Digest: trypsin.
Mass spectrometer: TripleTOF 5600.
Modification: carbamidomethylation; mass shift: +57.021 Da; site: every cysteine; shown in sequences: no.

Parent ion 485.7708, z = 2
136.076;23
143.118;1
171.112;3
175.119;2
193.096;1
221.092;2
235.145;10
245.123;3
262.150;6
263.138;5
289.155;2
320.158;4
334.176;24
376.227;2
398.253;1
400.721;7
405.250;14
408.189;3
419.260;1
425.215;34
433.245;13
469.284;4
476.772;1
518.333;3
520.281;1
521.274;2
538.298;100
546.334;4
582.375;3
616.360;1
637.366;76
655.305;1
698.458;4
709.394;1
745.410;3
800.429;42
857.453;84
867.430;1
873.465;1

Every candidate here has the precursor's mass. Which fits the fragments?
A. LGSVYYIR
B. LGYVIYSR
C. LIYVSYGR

The answer is LGYVIYSR, option B. Matched b and y fragment ions: 6 for A, 13 for B and 2 for C.

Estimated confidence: high
Ions assigned:
y1+	175.119
y2+	262.150
y3+	425.215
y4+	538.298
y5+	637.366
y6+	800.429
y6++	400.721
y7+	857.453
b2+	171.112
b3+	334.176
b4+	433.245
b5+	546.334
b6+	709.394
y2-NH3+	245.123
y3-NH3+	408.189
y4-NH3+	521.274
a2+	143.118
a4+	405.250
a5+	518.333
precursor-H2O++	476.772
int(GY-CO)	193.096
int(GY)	221.092
int(YV-CO)	235.145
int(YV)	263.138
int(GYV)	320.158
immonium Y	136.076